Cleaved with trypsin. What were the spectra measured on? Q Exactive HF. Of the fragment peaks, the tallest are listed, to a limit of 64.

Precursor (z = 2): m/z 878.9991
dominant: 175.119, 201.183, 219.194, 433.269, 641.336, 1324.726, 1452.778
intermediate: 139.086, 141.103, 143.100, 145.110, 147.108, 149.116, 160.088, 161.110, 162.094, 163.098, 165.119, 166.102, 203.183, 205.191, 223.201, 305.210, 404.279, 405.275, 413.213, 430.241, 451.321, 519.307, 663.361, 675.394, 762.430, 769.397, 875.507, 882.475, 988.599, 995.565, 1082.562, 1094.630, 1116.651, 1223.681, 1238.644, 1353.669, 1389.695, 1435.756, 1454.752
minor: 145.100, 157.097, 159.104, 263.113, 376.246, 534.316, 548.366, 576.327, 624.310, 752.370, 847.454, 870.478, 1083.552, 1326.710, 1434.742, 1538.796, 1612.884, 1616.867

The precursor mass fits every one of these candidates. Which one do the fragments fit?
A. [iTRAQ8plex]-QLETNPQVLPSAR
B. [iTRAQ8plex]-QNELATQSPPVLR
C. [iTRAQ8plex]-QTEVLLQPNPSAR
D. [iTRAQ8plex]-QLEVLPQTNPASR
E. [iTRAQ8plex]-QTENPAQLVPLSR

C: [iTRAQ8plex]-QTEVLLQPNPSAR. The number of matched b and y ions is 5 for A, 3 for B, 16 for C, 5 for D and 7 for E.

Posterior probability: 99%
Ion assignments: 175.119 -> y1 | 305.210 -> cleaved tag | 405.275 -> a1 | 413.213 -> y4-NH3 | 430.241 -> y4 | 433.269 -> b1 | 534.316 -> b2 | 624.310 -> y6-NH3 | 641.336 -> y6 | 663.361 -> b3 | 752.370 -> y7-NH3 | 762.430 -> b4 | 769.397 -> y7 | 870.478 -> precursor-NH3++ | 875.507 -> b5 | 882.475 -> y8 | 988.599 -> b6 | 995.565 -> y9 | 1094.630 -> y10 | 1116.651 -> b7 | 1223.681 -> y11 | 1324.726 -> y12